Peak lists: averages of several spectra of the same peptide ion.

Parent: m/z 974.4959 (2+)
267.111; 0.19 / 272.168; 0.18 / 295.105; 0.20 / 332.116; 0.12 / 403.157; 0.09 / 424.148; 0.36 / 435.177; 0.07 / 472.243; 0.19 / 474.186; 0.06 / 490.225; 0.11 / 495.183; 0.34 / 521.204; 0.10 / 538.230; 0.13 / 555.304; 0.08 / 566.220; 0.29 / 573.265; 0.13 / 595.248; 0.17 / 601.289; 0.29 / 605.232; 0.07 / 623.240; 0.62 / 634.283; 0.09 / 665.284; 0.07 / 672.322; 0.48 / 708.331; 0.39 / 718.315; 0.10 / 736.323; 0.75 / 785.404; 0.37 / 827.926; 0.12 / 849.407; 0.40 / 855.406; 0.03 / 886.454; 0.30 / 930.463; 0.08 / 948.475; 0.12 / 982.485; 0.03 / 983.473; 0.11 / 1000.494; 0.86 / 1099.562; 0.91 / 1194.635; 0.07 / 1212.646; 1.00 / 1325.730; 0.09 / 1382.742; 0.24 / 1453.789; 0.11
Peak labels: y2 +PR at 272.168; y4 +AE at 472.243; y5 +E at 601.289; y6 +A at 672.322; y7 +I at 785.404; y8 +T at 886.454; y9 +N at 1000.494; y10 +V at 1099.562; y11 +I at 1212.646; y12 +I at 1325.730; y13 +G at 1382.742; y14 +A at 1453.789; b2 +YM at 295.105; b3 +E at 424.148; b4 +A at 495.183; b5 +A at 566.220; b6 +G at 623.240; b7 +I at 736.323; b8 +I at 849.407; b9 +V at 948.475; y9-18 at 982.485; y9-17 at 983.473; y11-18 at 1194.635; b6-18 at 605.232; b7-18 at 718.315; b9-18 at 930.463; a2 at 267.111; a5 at 538.230; a6 at 595.248; a7 at 708.331; MEAA internal at 403.157
Best match: YMEAAGIIVNTIAEAEPR
Confidence: very high
Calculated monoisotopic mass: 1946.9772 Da
Backbone bonds with an ion: 14 of 17
Order not fixed by the main ion series: Y1-M2, A15-E16, P17-R18

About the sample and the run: Biological source: Zea mays. Ion dissociation was performed by CID.